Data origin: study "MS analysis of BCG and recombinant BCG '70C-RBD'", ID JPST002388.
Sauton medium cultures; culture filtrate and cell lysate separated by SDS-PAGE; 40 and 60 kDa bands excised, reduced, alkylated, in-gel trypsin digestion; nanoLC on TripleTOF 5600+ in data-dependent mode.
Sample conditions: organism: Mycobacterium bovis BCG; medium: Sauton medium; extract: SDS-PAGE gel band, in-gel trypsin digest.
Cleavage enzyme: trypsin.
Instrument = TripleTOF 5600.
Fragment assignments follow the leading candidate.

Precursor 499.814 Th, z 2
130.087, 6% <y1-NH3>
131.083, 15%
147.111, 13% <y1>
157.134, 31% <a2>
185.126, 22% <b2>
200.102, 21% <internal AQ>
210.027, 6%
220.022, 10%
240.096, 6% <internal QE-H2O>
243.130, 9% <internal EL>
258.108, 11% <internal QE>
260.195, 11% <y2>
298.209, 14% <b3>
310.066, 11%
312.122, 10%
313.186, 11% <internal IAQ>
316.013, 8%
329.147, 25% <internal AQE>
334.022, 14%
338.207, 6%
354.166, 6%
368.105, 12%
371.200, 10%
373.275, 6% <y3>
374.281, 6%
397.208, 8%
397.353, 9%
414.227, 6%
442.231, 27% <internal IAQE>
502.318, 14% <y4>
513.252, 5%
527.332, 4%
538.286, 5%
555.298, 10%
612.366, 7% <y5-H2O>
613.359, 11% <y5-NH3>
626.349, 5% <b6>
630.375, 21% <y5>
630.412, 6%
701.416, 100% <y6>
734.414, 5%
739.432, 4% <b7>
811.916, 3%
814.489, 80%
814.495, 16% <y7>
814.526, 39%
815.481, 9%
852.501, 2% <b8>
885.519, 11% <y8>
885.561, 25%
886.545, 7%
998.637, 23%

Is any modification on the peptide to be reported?
No, there is none to report.

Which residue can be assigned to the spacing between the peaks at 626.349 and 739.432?
The observed gap, 113.083, agrees with the residue mass of leucine or isoleucine (L/I), 113.084.

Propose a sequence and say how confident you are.
LAIAQELLK (confident, 99%)

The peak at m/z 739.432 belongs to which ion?
Assignment for m/z 739.432: b7, i.e. the first 7 residues (LAIAQEL), charge 1+.

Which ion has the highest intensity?
The ion at m/z 701.416 is y6, corresponding to the last 6 residues (AQELLK), charge 1+.

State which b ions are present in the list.
b2, b3, b6, b7 and b8.